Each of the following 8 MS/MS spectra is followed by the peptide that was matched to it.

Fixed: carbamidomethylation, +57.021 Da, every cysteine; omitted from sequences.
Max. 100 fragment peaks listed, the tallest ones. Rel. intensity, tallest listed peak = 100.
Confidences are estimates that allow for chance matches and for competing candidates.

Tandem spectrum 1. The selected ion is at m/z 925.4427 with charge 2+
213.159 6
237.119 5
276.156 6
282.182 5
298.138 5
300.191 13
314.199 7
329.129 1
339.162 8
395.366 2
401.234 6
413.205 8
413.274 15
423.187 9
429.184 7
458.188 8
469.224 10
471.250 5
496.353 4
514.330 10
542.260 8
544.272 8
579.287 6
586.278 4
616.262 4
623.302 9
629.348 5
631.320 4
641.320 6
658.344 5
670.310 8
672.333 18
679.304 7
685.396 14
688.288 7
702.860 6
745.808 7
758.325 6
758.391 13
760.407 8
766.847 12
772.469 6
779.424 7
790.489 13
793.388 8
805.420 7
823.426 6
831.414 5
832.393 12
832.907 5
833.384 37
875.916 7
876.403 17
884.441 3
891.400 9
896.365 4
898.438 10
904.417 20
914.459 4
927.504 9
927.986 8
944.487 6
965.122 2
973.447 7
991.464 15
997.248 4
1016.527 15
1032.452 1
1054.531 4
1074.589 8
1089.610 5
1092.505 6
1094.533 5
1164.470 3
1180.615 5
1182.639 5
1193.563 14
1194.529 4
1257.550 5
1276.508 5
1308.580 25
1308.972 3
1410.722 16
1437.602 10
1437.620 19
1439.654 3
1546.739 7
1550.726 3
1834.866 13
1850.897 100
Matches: {"VSLLEDTTSAYQEHEK": 0.99}
Taxon: Homo sapiens
Fragment assignments: {"833.384": "y6", "1308.580": "y11", "904.417": "y7", "1437.620": "y12", "991.464": "y8", "413.274": "b4", "1193.563": "y10", "300.191": "b3", "758.391": "b7", "832.393": "y14++", "766.847": "y13-H2O++", "423.187": "internal-TSAY", "670.310": "y5", "542.260": "y4", "973.447": "y8-H2O", "875.916": "y15++", "276.156": "y2", "1092.505": "y9", "282.182": "b3-H2O", "471.250": "internal-LLED", "1550.726": "y13"}

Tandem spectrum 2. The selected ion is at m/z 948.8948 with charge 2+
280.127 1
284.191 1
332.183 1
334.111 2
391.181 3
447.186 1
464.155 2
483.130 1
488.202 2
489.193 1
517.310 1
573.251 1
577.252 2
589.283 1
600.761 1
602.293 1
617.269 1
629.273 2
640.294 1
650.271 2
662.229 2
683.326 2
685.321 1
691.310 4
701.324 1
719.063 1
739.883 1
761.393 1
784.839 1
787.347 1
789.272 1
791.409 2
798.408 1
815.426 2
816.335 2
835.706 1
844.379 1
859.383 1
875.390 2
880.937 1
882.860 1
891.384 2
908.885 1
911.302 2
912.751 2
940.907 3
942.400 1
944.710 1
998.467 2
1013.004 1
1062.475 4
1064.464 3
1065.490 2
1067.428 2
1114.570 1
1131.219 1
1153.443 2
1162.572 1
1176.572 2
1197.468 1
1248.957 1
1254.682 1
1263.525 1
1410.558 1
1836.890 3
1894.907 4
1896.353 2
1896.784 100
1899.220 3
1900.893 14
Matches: {"DEELEKDTMDNWDEK": 0.90}
Taxon: Homo sapiens
Fragment assignments: {"1896.784": "p", "691.310": "y5", "391.181": "y3", "891.384": "y14++", "577.252": "y4", "1153.443": "y9", "1263.525": "y10-H2O", "942.400": "b8-H2O", "882.860": "y14-NH3++", "859.383": "b7", "1410.558": "y11"}

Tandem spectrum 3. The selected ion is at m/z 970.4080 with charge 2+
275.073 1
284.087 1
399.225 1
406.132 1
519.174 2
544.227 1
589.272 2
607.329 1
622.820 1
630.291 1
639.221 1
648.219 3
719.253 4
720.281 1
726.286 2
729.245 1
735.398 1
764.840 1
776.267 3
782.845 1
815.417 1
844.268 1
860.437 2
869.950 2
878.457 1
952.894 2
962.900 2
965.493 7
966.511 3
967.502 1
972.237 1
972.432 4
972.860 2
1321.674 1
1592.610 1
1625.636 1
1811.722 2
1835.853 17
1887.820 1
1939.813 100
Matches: {"KWAEDNEVQNCMACGK": 0.90}
Taxon: Homo sapiens
Fragment assignments: {"1939.813": "p", "972.432": "b8", "726.286": "y6", "1811.722": "y15", "1625.636": "y14", "630.291": "b5"}

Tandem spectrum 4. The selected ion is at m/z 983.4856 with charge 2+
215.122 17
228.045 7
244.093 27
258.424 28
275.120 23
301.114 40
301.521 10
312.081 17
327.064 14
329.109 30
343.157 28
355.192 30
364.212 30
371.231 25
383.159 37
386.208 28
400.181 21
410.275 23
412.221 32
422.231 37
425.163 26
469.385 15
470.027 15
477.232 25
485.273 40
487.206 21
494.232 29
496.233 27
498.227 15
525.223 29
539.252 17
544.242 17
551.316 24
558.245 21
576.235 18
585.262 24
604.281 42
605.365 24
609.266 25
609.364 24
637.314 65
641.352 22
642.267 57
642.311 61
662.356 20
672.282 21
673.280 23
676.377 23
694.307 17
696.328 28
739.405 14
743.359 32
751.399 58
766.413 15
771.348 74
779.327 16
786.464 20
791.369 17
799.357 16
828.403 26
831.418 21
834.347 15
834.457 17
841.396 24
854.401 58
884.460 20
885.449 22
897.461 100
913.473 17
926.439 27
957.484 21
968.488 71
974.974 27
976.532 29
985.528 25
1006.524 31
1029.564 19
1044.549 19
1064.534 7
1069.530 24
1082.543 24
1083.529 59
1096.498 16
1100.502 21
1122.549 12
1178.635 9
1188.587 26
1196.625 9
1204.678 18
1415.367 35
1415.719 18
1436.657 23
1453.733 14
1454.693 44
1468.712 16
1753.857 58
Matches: {"VNEGLEEINAFLTDHHK": 0.99}
Taxon: Homo sapiens
Fragment assignments: {"897.461": "y7", "771.348": "b7", "968.488": "y8", "637.314": "y5", "642.311": "b6", "301.114": "internal-NEG", "383.159": "b4-NH3", "743.359": "a7", "343.157": "b3", "974.974": "p-NH3++", "496.233": "b5-NH3", "1069.530": "b10", "1082.543": "y9", "1436.657": "y12-NH3", "400.181": "b4", "1453.733": "y12", "1064.534": "y9-H2O"}

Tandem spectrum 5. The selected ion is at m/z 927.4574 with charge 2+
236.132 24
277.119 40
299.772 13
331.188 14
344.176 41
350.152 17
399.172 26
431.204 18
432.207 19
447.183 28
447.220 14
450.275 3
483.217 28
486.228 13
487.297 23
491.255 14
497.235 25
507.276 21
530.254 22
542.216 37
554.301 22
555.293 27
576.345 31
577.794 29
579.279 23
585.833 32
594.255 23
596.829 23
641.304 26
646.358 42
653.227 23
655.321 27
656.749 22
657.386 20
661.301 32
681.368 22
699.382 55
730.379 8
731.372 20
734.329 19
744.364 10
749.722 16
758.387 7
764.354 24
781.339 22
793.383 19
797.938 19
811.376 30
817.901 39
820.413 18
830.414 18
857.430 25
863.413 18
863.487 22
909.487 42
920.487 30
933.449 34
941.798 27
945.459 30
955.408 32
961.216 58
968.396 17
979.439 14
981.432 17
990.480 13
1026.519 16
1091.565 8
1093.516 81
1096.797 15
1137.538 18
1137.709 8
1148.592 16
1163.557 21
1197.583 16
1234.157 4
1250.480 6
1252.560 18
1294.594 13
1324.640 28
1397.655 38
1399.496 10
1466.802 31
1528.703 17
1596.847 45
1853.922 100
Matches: {"LTLEFSAFDMSAPTPAR": 0.90}
Taxon: Homo sapiens
Fragment assignments: {"1853.922": "p", "699.382": "y7", "909.487": "b8", "1397.655": "y13", "945.459": "y9", "811.376": "y15-H2O++", "681.368": "y7-H2O", "1163.557": "y11", "1137.538": "b10-H2O", "830.414": "y8", "820.413": "y15++"}

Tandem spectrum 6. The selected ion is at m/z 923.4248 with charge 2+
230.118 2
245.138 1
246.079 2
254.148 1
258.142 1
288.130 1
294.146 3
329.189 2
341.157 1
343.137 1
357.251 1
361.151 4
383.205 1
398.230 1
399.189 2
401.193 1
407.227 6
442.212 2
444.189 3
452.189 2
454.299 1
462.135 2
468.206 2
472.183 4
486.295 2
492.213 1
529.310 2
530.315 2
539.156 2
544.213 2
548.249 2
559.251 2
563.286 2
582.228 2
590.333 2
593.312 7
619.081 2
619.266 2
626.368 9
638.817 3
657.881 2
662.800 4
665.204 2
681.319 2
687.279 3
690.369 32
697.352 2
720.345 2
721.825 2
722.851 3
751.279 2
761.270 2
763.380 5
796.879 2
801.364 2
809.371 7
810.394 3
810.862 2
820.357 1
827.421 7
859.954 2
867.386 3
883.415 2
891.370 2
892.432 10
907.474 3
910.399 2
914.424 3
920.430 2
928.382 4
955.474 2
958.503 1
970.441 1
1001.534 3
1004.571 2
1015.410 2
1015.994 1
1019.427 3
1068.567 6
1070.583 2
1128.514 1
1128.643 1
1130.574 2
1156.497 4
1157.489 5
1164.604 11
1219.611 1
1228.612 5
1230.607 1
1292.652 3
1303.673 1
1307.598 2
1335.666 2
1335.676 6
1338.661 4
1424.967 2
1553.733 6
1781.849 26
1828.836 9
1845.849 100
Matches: {"LDCTQCLQHPWLM[+15.9949]K": 0.99}
Taxon: Homo sapiens
Fragment assignments: {"1845.849": "p", "690.369": "y5", "1164.604": "y9-CH4SO", "626.368": "y5-CH4SO", "593.312": "y4", "809.371": "y12++", "827.421": "y6", "1553.733": "y12-CH4SO", "407.227": "y3", "1068.567": "y8", "1228.612": "y9", "1156.497": "b9", "472.183": "b4-H2O", "361.151": "a3", "1019.427": "b8", "294.146": "y2", "914.424": "p-H2O++", "810.394": "y6-NH3", "1292.652": "y10-CH4SO", "720.345": "y11-H2O++", "955.474": "y7", "891.370": "b7", "1004.571": "y8-CH4SO", "761.270": "b6-NH3", "529.310": "y4-CH4SO"}

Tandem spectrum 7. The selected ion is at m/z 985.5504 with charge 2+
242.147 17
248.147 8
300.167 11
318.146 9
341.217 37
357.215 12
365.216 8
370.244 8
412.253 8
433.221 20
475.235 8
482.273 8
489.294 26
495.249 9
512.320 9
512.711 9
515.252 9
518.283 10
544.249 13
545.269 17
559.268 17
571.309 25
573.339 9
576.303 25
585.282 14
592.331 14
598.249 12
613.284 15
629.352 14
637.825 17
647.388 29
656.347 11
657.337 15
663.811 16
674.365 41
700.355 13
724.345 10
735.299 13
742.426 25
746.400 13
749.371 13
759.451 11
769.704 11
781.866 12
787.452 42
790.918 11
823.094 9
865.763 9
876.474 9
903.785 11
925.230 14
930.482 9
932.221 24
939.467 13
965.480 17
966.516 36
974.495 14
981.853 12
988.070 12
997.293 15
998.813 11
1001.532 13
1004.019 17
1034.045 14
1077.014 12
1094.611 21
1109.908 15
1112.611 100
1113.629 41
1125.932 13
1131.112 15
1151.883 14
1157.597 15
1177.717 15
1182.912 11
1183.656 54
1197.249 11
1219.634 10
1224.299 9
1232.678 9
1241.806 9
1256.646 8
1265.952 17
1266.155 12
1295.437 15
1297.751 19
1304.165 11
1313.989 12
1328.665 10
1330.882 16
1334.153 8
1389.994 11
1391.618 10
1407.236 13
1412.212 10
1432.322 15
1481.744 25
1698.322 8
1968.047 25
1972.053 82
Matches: {"IQVFWIAPPAGTGCVILK": 0.90}
Taxon: Homo sapiens
Fragment assignments: {"1112.611": "y11", "1183.656": "y12", "787.452": "b6", "674.365": "b5", "341.217": "b3", "1481.744": "b14-NH3", "1094.611": "y11-H2O", "433.221": "internal-VFW", "242.147": "b2", "657.337": "b5-NH3", "592.331": "y12++", "656.347": "b5-H2O", "759.451": "a6"}

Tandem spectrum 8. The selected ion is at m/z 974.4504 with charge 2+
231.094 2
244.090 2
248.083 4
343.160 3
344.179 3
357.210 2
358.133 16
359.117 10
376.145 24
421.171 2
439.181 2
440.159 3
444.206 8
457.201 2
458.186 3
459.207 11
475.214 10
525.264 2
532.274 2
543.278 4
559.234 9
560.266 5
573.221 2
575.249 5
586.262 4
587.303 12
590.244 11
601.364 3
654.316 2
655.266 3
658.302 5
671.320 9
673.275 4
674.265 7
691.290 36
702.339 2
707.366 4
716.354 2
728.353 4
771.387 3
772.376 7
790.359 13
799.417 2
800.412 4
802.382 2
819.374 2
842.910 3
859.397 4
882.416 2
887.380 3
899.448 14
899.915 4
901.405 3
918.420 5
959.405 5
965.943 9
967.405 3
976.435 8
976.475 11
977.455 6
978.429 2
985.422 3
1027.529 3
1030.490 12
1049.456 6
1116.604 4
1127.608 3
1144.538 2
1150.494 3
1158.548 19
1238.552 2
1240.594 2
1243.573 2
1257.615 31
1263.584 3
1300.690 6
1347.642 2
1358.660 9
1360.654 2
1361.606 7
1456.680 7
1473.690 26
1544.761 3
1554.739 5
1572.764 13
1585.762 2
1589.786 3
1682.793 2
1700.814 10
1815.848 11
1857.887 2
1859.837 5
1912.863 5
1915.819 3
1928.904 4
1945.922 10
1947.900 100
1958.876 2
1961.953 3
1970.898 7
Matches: {"EEWEKAQKEVEEEER": 0.90}
Taxon: Homo sapiens
Fragment assignments: {"1947.900": "p", "691.290": "y5", "1257.615": "b10", "1158.548": "b9", "790.359": "y6", "965.943": "p-NH3++", "674.265": "y5-NH3", "673.275": "y5-H2O", "901.405": "b7", "1240.594": "b10-NH3"}

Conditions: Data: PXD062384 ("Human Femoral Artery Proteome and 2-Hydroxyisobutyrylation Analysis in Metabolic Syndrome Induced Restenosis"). The origin of the sample is Homo sapiens. Enzyme used for proteolysis: trypsin. Instrument for these spectra: timsTOF Pro. Fragment m/z values are singly charged equivalents where a charge could be assigned, and as recorded otherwise.